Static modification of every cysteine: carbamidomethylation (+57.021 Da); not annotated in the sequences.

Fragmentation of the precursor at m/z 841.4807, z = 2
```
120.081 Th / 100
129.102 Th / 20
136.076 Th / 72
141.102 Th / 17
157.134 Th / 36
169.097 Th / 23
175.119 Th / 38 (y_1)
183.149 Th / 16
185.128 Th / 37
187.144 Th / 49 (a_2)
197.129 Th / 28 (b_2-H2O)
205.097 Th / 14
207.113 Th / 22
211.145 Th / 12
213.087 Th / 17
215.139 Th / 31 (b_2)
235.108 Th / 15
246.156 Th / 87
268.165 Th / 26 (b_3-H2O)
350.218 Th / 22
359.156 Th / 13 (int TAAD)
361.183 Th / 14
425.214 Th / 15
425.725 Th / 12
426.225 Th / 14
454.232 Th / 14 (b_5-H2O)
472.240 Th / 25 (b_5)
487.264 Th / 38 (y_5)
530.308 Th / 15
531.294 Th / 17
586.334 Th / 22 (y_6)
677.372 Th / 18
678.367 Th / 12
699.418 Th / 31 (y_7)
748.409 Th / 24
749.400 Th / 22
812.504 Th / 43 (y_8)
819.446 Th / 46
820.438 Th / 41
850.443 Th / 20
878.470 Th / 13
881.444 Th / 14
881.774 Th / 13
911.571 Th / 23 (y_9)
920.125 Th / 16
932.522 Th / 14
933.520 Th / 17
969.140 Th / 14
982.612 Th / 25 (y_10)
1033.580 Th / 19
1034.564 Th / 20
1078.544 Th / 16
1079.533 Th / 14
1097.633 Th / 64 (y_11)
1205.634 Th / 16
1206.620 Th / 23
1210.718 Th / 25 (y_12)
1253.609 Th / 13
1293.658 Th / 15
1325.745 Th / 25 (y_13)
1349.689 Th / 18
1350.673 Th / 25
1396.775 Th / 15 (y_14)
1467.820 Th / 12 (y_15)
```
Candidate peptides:
* LTAADIDAVILVGGPTR: 99%
Modifications: none
Calculated mass: 1680.9410 Da
Precursor error: +3.5 ppm
Share of listed intensity explained: 34%
Backbone bonds with an ion: 12 of 16
Measured neutral mass: 1680.947 Da
Residues the ladder does not order: L1-T2, G13-T16

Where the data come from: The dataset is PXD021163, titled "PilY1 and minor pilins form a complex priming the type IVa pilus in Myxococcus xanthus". The sample under study is from Myxococcus xanthus DK 1622. Recorded for this sample: strain: DK1622 derivative. Proteins were proteolysed with trypsin. Instrument: Q Exactive.